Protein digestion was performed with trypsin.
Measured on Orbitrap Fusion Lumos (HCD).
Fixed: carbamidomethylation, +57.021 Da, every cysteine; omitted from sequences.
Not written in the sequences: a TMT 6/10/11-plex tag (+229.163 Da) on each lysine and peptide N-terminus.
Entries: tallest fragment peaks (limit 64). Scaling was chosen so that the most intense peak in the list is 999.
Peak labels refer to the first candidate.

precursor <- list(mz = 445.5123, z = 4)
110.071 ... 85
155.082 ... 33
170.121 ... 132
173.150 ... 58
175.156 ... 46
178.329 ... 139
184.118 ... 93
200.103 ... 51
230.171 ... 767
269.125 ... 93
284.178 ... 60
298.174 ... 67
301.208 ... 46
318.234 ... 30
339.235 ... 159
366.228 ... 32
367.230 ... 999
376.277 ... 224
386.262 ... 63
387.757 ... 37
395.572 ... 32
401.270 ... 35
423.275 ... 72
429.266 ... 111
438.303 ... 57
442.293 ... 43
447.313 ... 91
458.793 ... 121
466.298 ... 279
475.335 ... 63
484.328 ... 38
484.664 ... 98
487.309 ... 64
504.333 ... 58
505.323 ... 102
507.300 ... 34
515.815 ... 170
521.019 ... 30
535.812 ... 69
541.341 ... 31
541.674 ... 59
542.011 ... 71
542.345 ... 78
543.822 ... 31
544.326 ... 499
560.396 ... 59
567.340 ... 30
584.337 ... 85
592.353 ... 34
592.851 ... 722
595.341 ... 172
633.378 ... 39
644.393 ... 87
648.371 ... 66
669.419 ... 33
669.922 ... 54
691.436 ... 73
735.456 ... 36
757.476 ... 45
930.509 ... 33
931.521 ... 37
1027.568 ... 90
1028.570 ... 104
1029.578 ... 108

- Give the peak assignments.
  - 376.28: y1+ +K
- 505.32: y2+ +E
- 387.76: y4++ +IR
- 423.28: y5++ +A
- 458.79: y6++ +A
- 515.82: y7++ +N
- 544.33: y8++ +G
- 592.85: y9++ +P
- 395.57: y9+++
- 367.23: b1+ +H
- 184.12: b1++
- 466.30: b2+ +V
- 595.34: b3+ +E
- 298.17: b3++
- 487.31: y2-H2O+
- 644.39: y3-NH3+
- 757.48: y4-NH3+
- 507.30: y7-NH3++
- 535.81: y8-NH3++
- 584.34: y9-NH3++
- 648.37: y10-H2O++
- 339.24: a1+
- 438.30: a2+
- 155.08: PG internal
- 269.13: PGN internal
- 110.07: immonium H
- 230.17: whole tag

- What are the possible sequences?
  HVEPGNAAIREK
Chance of being right: 99%
Competing matches: none found

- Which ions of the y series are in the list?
  y1, y2, y4, y5, y6, y7, y8 and y9.

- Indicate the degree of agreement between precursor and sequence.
  Calculated m/z: 445.5124; error: -0.2 ppm.